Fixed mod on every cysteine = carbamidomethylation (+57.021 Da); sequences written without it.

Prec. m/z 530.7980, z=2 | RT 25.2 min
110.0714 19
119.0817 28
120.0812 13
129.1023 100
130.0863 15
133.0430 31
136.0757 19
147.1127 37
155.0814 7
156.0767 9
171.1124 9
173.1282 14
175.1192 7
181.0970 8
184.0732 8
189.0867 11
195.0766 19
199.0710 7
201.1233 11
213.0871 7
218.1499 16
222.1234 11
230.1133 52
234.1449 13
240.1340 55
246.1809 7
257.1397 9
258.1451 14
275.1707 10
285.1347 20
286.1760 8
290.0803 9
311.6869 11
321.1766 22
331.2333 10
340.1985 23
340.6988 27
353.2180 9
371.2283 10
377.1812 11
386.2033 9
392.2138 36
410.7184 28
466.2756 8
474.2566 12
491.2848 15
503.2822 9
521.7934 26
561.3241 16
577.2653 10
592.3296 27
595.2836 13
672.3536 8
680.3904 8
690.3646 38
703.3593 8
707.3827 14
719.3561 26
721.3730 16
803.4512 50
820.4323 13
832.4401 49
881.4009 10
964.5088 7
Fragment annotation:
147.11: y1
218.15: y2
331.23: y3
561.32: y5
690.36: y6
803.45: y7
466.28: y8^2
258.15: b2
371.23: b3
129.10: y1-18
130.09: y1-17
201.12: y2-17
672.35: y6-18
240.13: b2-18
353.22: b3-18
521.79: precursor-18^2
Possible peptides:
1) EKIETELAK (0.99)
Formula: C46H81N11O17 | Calculated mass: 1059.5812 Da | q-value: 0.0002 | Neutral mass: 1059.581 Da | Residues the ladder does not order: T5-E6

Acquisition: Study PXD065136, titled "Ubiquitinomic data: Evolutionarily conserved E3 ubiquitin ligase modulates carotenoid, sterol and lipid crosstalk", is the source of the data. The analysed material came from Phaffia rhodozyma. Sample details: strain: CBS 6938; genotype: wild type; material: cells; time: 12 h culture; extract: K-ε-GG ubiquitin remnant peptide enrichment. The digest was prepared with trypsin. Fragmentation: HCD; instrument: Q Exactive HF-X.